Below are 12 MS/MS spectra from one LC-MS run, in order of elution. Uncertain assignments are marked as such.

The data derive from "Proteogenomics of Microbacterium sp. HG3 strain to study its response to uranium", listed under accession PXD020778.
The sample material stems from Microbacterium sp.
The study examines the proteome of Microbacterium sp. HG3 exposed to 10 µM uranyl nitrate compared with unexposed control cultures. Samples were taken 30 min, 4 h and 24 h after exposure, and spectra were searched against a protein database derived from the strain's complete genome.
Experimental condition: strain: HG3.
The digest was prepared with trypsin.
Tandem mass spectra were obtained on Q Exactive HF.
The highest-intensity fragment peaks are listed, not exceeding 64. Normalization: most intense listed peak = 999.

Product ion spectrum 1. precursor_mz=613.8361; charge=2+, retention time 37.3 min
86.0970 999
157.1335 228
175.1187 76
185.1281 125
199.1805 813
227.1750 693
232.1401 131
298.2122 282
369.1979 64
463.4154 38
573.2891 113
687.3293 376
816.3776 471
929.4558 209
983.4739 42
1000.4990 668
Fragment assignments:
| m/z | ion |
|---|---|
| 175.1187 | y1 |
| 232.1401 | y2 |
| 369.1979 | y3 |
| 573.2891 | y5 |
| 687.3293 | y6 |
| 816.3776 | y7 |
| 929.4558 | y8 |
| 1000.4990 | y9 |
| 227.1750 | b2 |
| 298.2122 | b3 |
| 983.4739 | y9-NH3 |
| 199.1805 | a2 |
| 157.1335 | internal LA-CO |
| 185.1281 | internal LA |
| 86.0970 | L/I immonium |
Peptide candidates:
1. ILALENGFHGR (very strong)
Explained intensity: 99%; Bond coverage: 8 of 10

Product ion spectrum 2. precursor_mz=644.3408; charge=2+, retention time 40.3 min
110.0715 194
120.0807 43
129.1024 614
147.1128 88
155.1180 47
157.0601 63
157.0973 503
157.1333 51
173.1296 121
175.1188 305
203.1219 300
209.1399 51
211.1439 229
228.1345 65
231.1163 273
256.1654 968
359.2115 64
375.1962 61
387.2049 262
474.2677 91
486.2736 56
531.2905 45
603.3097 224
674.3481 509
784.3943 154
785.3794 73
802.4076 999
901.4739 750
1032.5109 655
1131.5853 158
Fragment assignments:
| m/z | ion |
|---|---|
| 175.1188 | y1 |
| 375.1962 | y3 |
| 474.2677 | y4 |
| 603.3097 | y5 |
| 674.3481 | y6 |
| 802.4076 | y7 |
| 901.4739 | y8 |
| 1032.5109 | y9 |
| 1131.5853 | y10 |
| 157.0973 | b2 |
| 256.1654 | b3 |
| 387.2049 | b4 |
| 486.2736 | b5 |
| 784.3943 | y7-H2O |
| 785.3794 | y7-NH3 |
| 129.1024 | a2 |
| 359.2115 | a4 |
| 203.1219 | internal VM-CO |
| 228.1345 | internal VQ |
| 231.1163 | internal VM |
Peptide candidates:
1. GVVMVQAEVAER (very strong)
Explained intensity: 88%; Bond coverage: 9 of 11

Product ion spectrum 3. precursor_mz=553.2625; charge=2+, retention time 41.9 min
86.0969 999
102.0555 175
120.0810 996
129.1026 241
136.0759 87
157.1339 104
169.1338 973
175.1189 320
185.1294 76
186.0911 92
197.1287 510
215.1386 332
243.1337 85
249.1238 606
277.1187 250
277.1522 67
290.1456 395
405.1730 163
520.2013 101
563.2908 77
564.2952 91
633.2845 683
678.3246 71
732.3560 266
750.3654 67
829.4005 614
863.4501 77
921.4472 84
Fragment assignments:
| m/z | ion |
|---|---|
| 175.1189 | y1 |
| 290.1456 | y2 |
| 405.1730 | y3 |
| 520.2013 | y4 |
| 633.2845 | y5 |
| 732.3560 | y6 |
| 829.4005 | y7 |
| 277.1187 | b2 |
| 249.1238 | a2 |
| 169.1338 | internal PV-CO |
| 197.1287 | internal PV |
| 86.0969 | L/I immonium |
| 102.0555 | E immonium |
| 120.0810 | F immonium |
Peptide candidates:
1. FEPVLDDDR (weak)
2. FEPVIDDDR (weak)

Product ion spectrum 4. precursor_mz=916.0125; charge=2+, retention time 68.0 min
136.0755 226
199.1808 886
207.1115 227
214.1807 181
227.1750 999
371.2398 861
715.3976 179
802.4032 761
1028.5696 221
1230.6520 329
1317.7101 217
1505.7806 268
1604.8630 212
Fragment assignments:
| m/z | ion |
|---|---|
| 371.2398 | y3 |
| 802.4032 | y7 |
| 1028.5696 | y9 |
| 1230.6520 | y11 |
| 1317.7101 | y12 |
| 1505.7806 | y14 |
| 1604.8630 | y15 |
| 227.1750 | b2 |
| 199.1808 | a2 |
Peptide candidates:
1. LIVSTSTTLITTNDPVR (strong)
Explained intensity: 85%; Bond coverage: 7 of 16

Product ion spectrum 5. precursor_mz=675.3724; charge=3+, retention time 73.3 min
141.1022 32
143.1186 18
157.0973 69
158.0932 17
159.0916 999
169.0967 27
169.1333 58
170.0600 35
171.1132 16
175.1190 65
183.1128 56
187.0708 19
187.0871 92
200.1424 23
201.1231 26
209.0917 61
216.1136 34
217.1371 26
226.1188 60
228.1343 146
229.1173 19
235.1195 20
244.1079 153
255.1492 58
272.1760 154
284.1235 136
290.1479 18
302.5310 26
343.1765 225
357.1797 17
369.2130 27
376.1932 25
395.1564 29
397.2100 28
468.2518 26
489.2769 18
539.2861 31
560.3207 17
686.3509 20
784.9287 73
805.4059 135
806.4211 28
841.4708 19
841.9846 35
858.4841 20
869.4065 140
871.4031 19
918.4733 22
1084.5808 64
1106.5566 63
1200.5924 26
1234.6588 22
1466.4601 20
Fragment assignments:
| m/z | ion |
|---|---|
| 175.1190 | y1 |
| 376.1932 | y3 |
| 489.2769 | y4 |
| 560.3207 | y5 |
| 858.4841 | y8 |
| 1084.5808 | y10 |
| 784.9287 | y14 2+ |
| 841.4708 | y15 2+ |
| 157.0973 | b2 |
| 343.1765 | b3 |
| 158.0932 | y1-NH3 |
| 216.1136 | internal GW-CO |
| 244.1079 | internal GW |
| 159.0916 | W immonium |
Peptide candidates:
1. VGWITLNRPEALNALNSR (very strong)
Explained intensity: 50%; Bond coverage: 9 of 17
Looks chimeric with: AGVEPADIAAFIPHQANM[Oxidation]R [z=3] - b3 228.1343, b4 357.1797, y7 869.4065, y10 1200.5924

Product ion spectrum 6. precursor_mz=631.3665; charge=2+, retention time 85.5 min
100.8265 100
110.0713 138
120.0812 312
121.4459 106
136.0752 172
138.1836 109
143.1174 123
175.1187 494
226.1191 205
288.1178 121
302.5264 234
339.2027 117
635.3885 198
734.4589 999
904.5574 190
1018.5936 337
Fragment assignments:
| m/z | ion |
|---|---|
| 175.1187 | y1 |
| 635.3885 | y5 |
| 734.4589 | y6 |
| 904.5574 | y8 |
| 1018.5936 | y9 |
| 226.1191 | b3-H2O |
| 120.0812 | F immonium |
Peptide candidates:
1. GSVNGIVVTLFR (strong)
Explained intensity: 69%; Bond coverage: 5 of 11

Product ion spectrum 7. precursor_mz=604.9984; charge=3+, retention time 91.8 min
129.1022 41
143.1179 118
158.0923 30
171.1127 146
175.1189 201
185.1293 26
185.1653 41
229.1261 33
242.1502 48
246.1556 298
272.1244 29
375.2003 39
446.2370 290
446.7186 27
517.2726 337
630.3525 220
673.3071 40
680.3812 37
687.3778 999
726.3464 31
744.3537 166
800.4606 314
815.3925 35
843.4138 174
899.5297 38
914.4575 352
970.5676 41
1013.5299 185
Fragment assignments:
| m/z | ion |
|---|---|
| 175.1189 | y1 |
| 246.1556 | y2 |
| 375.2003 | y3 |
| 446.2370 | y4 |
| 517.2726 | y5 |
| 630.3525 | y6 |
| 687.3778 | y7 |
| 800.4606 | y8 |
| 899.5297 | y9 |
| 970.5676 | y10 |
| 673.3071 | b7 |
| 744.3537 | b8 |
| 843.4138 | b9 |
| 914.4575 | b10 |
| 1013.5299 | b11 |
| 158.0923 | y1-NH3 |
| 229.1261 | y2-NH3 |
| 726.3464 | b8-H2O |
| 143.1179 | internal AV-CO |
| 171.1127 | internal AV |
| 185.1293 | internal LA |
| 242.1502 | internal AAV |
| 272.1244 | internal DGV |
Peptide candidates:
1. DKDGVSAAVAVLGLAAEAR (very strong)
Explained intensity: 96%; Bond coverage: 12 of 18

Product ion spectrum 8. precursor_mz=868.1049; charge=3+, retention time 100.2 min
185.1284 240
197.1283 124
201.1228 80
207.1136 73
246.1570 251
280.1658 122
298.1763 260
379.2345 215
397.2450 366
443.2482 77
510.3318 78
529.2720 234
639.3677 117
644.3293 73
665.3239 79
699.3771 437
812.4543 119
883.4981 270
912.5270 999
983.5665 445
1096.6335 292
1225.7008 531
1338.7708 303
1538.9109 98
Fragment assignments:
| m/z | ion |
|---|---|
| 246.1570 | y2 |
| 529.2720 | y5 |
| 699.3771 | y7 |
| 812.4543 | y8 |
| 883.4981 | y9 |
| 207.1136 | a2 |
Peptide candidates:
1. AYSLQEEGLDTVDANLALGLPADAR (weak)

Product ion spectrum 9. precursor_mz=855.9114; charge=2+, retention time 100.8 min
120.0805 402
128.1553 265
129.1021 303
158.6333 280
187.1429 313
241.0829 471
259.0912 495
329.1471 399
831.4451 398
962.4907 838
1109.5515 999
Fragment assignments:
| m/z | ion |
|---|---|
| 831.4451 | y7 |
| 962.4907 | y8 |
| 1109.5515 | y9 |
| 129.1021 | y1-H2O |
| 241.0829 | internal EE-H2O |
| 259.0912 | internal EE |
| 120.0805 | F immonium |
Peptide candidates:
1. ETEELFMVVDEELK (weak)

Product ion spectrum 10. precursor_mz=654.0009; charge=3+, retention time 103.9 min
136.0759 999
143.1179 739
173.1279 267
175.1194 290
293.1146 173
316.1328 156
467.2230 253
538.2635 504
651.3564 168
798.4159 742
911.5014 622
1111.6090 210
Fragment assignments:
| m/z | ion |
|---|---|
| 175.1194 | y1 |
| 467.2230 | y3 |
| 538.2635 | y4 |
| 798.4159 | y6 |
| 911.5014 | y7 |
| 1111.6090 | y9 |
| 143.1179 | a2 |
| 293.1146 | internal YE |
| 316.1328 | internal PAM[Oxidation] |
| 136.0759 | Y immonium |
Peptide candidates:
1. GIYEAPAM[Oxidation]SLLFIAYER (strong)
Explained intensity: 92%; Bond coverage: 6 of 16; From protein: Argininosuccinate synthase (argG, A0ACD4B6H0)

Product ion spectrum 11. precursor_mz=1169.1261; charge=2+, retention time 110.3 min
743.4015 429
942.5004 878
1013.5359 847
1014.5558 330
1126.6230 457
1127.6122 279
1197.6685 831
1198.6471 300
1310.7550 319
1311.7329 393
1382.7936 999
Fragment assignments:
| m/z | ion |
|---|---|
| 743.4015 | y7 |
| 942.5004 | y10 |
| 1013.5359 | y11 |
| 1126.6230 | y12 |
| 1197.6685 | y13 |
| 1310.7550 | y14 |
Peptide candidates:
1. VQDEGSQLVALALAGAAPITAGER (strong)
Explained intensity: 62%; Bond coverage: 6 of 23

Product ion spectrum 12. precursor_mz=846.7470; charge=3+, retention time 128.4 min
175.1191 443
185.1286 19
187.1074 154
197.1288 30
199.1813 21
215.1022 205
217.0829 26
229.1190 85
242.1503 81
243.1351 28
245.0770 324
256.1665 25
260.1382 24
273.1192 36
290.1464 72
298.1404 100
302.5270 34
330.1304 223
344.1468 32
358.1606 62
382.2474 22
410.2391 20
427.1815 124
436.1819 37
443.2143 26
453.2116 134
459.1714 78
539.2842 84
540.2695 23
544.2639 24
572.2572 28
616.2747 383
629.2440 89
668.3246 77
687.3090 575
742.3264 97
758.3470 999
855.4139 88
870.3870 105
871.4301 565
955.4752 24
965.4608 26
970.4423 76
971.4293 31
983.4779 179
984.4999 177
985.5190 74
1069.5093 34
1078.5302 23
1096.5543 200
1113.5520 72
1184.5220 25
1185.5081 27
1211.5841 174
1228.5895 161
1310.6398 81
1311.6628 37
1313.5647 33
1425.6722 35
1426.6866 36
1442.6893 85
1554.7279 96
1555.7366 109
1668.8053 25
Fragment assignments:
| m/z | ion |
|---|---|
| 175.1191 | y1 |
| 290.1464 | y2 |
| 453.2116 | y3 |
| 616.2747 | y4 |
| 687.3090 | y5 |
| 758.3470 | y6 |
| 871.4301 | y7 |
| 984.4999 | y8 |
| 1113.5520 | y9 |
| 1228.5895 | y10 |
| 1442.6893 | y12 |
| 242.1503 | b3 |
| 410.2391 | b5 |
| 539.2842 | b6 |
| 668.3246 | b7 |
| 870.3870 | b9 |
| 983.4779 | b10 |
| 1096.5543 | b11 |
| 1211.5841 | b12 |
| 1310.6398 | b13 |
| 1425.6722 | b14 |
| 1554.7279 | b15 |
| 273.1192 | y2-NH3 |
| 436.1819 | y3-NH3 |
| 965.4608 | b10-H2O |
| 1078.5302 | b11-H2O |
| 382.2474 | a5 |
| 955.4752 | a10 |
| 185.1286 | internal IA |
| 187.1074 | internal DV-CO |
| 215.1022 | internal DV |
| 217.0829 | internal ES |
| 229.1190 | internal DL |
| 243.1351 | internal EL |
| 245.0770 | internal DE |
| 256.1665 | internal IAA |
| 298.1404 | internal PAE |
| 330.1304 | internal AEE |
| 344.1468 | internal VDE |
| 358.1606 | internal DEL |
| 427.1815 | internal PAEE |
| 443.2143 | internal IDVD |
| 459.1714 | internal DVDE |
| 629.2440 | internal PAEESD |
| 1426.6866 | b14 13C |
| 1555.7366 | b15 13C |
Peptide candidates:
1. AGLPAEESDLIDVDELIAAYYDR (strong)
Explained intensity: 90%; Bond coverage: 18 of 22